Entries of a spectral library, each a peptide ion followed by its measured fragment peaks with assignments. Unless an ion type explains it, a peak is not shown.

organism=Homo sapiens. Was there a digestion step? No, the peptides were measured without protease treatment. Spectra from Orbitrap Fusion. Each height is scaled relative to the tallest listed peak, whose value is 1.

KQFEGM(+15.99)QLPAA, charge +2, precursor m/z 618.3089
MZ 86.095 int 0.030 label immonium L/I; MZ 101.071 int 0.012 label immonium Q; MZ 141.102 int 0.045 label PA-CO internal; MZ 161.092 int 0.016 label y2; MZ 169.097 int 0.077 label PA internal; MZ 258.145 int 0.327 label y3; MZ 333.123 int 0.013 label GM(+15.99)Q internal; MZ 334.140 int 0.012 label FEG internal; MZ 371.229 int 0.012 label y4; MZ 404.229 int 0.011 label b3
MZ 433.198 int 0.012 label b7^2+; MZ 533.274 int 0.021 label b4; MZ 590.296 int 0.019 label b5; MZ 673.329 int 0.014 label b6-CH4SO; MZ 737.330 int 0.030 label b6; MZ 801.384 int 0.014 label b7-CH4SO; MZ 865.387 int 0.109 label b7; MZ 914.472 int 0.071 label b8-CH4SO; MZ 950.476 int 0.028 label a8; MZ 961.444 int 0.014 label b8-NH3
MZ 978.471 int 0.651 label b8; MZ 1075.525 int 0.049 label b9; MZ 1146.561 int 0.167 label b10; MZ 1235.609 int 1.000 label parent
Reliability: 99%

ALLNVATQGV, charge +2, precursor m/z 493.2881
MZ 84.044 int 0.108 label immonium Q-NH3; MZ 86.096 int 1.000 label immonium L/I; MZ 101.071 int 0.126 label immonium Q; MZ 118.086 int 0.273 label y1; MZ 143.118 int 0.213 label VA-CO internal; MZ 157.133 int 0.242 label a2; MZ 171.113 int 0.200 label VA internal; MZ 175.107 int 0.342 label y2; MZ 185.128 int 0.244 label b2; MZ 228.134 int 0.221 label LN internal
MZ 285.156 int 0.191 label y3-H2O; MZ 387.188 int 0.108 label y4-NH3; MZ 398.240 int 0.170 label LNVA internal; MZ 404.214 int 0.287 label y4; MZ 412.257 int 0.114 label b4; MZ 475.251 int 0.488 label y5; MZ 511.324 int 0.420 label b5; MZ 556.311 int 0.273 label y6-H2O; MZ 565.334 int 0.103 label b6-NH3; MZ 582.362 int 0.224 label b6
MZ 811.469 int 0.194 label b8; MZ 868.487 int 0.218 label b9
Reliability: 99%